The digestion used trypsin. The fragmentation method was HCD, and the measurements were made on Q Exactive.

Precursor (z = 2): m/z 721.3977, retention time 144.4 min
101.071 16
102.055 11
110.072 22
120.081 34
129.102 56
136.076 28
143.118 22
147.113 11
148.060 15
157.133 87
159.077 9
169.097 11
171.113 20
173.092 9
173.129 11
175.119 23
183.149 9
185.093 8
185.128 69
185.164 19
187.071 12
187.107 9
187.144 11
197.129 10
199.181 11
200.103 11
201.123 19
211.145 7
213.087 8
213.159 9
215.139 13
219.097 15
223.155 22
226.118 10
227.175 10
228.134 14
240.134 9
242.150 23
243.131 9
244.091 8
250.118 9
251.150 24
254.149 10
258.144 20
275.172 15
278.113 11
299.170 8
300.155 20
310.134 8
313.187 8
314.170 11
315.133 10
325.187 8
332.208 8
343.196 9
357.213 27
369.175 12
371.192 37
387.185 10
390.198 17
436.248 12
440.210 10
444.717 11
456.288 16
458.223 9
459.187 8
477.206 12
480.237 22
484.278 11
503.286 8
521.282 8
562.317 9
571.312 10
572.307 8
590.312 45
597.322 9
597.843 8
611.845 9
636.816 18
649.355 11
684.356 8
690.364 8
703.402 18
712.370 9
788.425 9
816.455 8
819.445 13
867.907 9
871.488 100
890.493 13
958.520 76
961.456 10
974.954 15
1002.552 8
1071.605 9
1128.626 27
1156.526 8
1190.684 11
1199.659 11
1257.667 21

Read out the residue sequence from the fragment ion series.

A neutral mass of 1440.781 Da follows from the precursor at m/z 721.3977 with charge 2+.

y series from the C-terminal end, starting value H2O + H+ (19.018):
y1 147.113: +128.095 = K
y2 275.172: +128.059 = Q
y3 390.198: +115.026 = D
y4 503.286: +113.088 = L/I
y5 590.312: +87.026 = S
y6 703.402: +113.090 = L/I
y8 871.488: +168.086 = a mass that would fit A + P
y9 958.520: +87.032 = S
y10 1071.605: +113.085 = L/I
y11 1128.626: +57.021 = G
y12 1257.667: +129.041 = E
Last y -> MH+ (whole peptide): 184.12 = a mass that would fit A + L/I

b ladder as read from the N-terminus, with a proton (1.007) as the base:
b2 185.128: +184.121 = a mass that would fit A + L/I
b3 314.170: +129.042 = E
b4 371.192: +57.022 = G
b5 484.278: +113.086 = L/I
b6 571.312: +87.034 = S

Reading, N- to C-terminus: [184.121 Da]EGLS[168.086 Da]LSLDQK (unresolved stretches are given as masses). Any L could be I.

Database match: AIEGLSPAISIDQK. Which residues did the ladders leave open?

184.121: AI, 184.121 by calculation
168.086: PA, 168.090 by calculation
The whole peptide comes to 1440.782 Da, against 1440.781 measured.

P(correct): 99%
Annotated peaks: [(147.113, "y1 +K"), (275.172, "y2 +Q"), (390.198, "y3 +D"), (503.286, "y4 +I"), (590.312, "y5 +S"), (703.402, "y6 +I"), (871.488, "y8 +PA"), (436.248, "y8(2+)"), (958.520, "y9 +S"), (1071.605, "y10 +L"), (1128.626, "y11 +G"), (1257.667, "y12 +E"), (185.128, "b2 +AI"), (314.170, "b3 +E"), (371.192, "b4 +G"), (484.278, "b5 +L"), (571.312, "b6 +S"), (129.102, "y1-18"), (258.144, "y2-17"), (572.307, "y5-18"), (157.133, "a2"), (343.196, "a4"), (300.155, "internal-IEG"), (387.185, "internal-EGLS"), (597.322, "internal-PAISID"), (101.071, "imm. Q"), (102.055, "imm. E")]